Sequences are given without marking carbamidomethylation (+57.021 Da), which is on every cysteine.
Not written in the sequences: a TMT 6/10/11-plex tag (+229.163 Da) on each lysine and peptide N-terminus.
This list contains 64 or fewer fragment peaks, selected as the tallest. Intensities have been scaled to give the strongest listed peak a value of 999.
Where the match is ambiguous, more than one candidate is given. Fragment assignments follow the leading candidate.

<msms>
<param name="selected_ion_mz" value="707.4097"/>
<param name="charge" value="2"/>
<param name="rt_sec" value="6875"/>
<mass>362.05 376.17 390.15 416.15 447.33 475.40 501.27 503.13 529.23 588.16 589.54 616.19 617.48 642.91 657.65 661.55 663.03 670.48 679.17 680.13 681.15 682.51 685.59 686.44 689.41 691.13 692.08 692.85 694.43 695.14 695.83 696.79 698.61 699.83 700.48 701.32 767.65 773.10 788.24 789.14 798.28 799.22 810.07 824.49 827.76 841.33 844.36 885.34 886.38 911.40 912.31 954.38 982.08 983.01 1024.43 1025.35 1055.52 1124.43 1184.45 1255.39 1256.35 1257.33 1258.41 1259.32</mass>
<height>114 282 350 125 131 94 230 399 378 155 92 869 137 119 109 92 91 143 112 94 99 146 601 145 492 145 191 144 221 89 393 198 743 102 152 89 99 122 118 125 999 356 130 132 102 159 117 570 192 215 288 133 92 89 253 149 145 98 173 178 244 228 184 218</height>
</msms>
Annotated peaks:
mz,ion
798.28,y7
911.40,y8 +L
1024.43,y9 +L
390.15,b1 +C
503.13,b2 +L
616.19,b3 +L
841.33,b5 +PQ
954.38,b6 +L
1055.52,b7 +T
1124.43,b8-H2O
362.05,a1
588.16,a3
698.61,prec-H2O++
799.22,y7 isotope
1025.35,y9 isotope
Peptide candidates:
1. CLLPQLTSPR (confidence 99%)
Mods: only the fixed ones; Chemical formula: C59[13C]4H109N16[15N]O17S; Calculated mass: 1412.8013 Da; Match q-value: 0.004; Residues whose order the peaks leave open: P4-Q5, S8-R10

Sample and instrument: The study's record names Homo sapiens and Mus musculus. Sample details: material: hippocampus; tmt channels: Ubqln2 knockout and wild type littermates mixed; method: TMT10-plex SPS-MS3, Orbitrap Fusion; fraction: 6. Protease used: trypsin. Peptide fragmentation: CID. Low-resolution MS/MS; allow 0.5 m/z on fragment masses.